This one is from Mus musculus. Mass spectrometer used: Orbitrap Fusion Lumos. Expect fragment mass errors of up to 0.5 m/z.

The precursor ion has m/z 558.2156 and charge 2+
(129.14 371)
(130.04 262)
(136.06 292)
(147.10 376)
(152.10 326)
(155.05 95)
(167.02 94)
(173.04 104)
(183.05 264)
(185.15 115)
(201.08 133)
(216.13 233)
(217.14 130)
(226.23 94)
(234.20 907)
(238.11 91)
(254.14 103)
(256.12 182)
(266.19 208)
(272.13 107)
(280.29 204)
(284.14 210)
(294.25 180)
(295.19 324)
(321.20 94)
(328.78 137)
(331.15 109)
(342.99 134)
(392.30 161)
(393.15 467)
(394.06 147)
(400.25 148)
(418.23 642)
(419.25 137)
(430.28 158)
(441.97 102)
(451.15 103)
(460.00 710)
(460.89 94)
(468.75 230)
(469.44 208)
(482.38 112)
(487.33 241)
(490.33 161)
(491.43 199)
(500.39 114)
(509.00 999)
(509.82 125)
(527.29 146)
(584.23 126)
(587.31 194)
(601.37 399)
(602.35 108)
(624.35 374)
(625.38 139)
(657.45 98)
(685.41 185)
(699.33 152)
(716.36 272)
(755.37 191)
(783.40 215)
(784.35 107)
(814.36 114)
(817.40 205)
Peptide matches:
1) AEAGDSAT[+79.9663]EGK [likely, 80%]
2) AEAGDS[+79.9663]ATEGK [unlikely, 15%]
Localization is not certain.
Interpreted peaks, taking the likeliest candidate:
129.14: y1-H2O
147.10: y1
173.04: a2
183.05: b2-H2O
201.08: b2
254.14: b3-H2O
272.13: b3
487.33: y5-H3PO4
509.00: precursor-H3PO4 2+
584.23: b7-H2O
685.41: b8-H3PO4
783.40: b8
784.35: b8 isotope
814.36: b9-H3PO4
817.40: y9-H3PO4